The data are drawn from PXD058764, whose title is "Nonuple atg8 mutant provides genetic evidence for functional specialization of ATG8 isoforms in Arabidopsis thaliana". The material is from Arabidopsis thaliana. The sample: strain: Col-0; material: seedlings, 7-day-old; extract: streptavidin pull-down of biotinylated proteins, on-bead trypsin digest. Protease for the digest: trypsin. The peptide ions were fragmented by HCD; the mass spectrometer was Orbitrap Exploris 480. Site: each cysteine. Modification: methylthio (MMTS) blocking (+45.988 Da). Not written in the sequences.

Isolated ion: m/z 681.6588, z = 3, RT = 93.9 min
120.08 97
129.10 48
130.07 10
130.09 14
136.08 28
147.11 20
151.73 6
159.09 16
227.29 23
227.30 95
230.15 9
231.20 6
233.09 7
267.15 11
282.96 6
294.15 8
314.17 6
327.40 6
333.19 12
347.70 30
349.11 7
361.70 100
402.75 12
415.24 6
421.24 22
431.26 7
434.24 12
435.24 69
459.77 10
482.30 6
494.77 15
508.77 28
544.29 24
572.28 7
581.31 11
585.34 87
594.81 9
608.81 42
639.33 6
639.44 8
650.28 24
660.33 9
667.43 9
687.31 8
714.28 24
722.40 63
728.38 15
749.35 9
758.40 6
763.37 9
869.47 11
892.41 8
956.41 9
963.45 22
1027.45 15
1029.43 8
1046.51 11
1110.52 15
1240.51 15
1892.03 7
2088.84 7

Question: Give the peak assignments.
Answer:
- 361.70: b6 2+
- 120.08: imm(F)
- 585.34: b5
- 435.24: b7 2+
- 722.40: b6
- 129.10: y1-H2O
- 608.81: b10 2+
- 508.77: b8 2+
- 714.28: y6
- 650.28: y6-CH4SO
- 544.29: b9 2+
- 963.45: y9-CH4SO
- 147.11: y1
- 1110.52: y10-CH4SO
- 1027.45: y9
- 130.09: y1-NH3
- 869.47: b7
- 230.15: y2-CH4SO
- 660.33: parent-CH4SO 3+
- 956.41: y8
- 763.37: y7-CH4SO
- 294.15: y2
- 892.41: y8-CH4SO
- 314.17: internal AEL

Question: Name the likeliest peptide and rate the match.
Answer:
#1 RSLLDHFFAELGTM[+15.9949]DM[+15.9949]K: 0.99

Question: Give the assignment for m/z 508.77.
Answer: The peak at m/z 508.77 belongs to b8 2+, i.e. the first 8 residues (RSLLDHFF), charge 2+.

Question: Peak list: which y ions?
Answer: y1, y2, y6, y8 and y9.

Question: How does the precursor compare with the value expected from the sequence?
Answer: The mass error is -2.7 ppm, as the calculated m/z is 681.6607.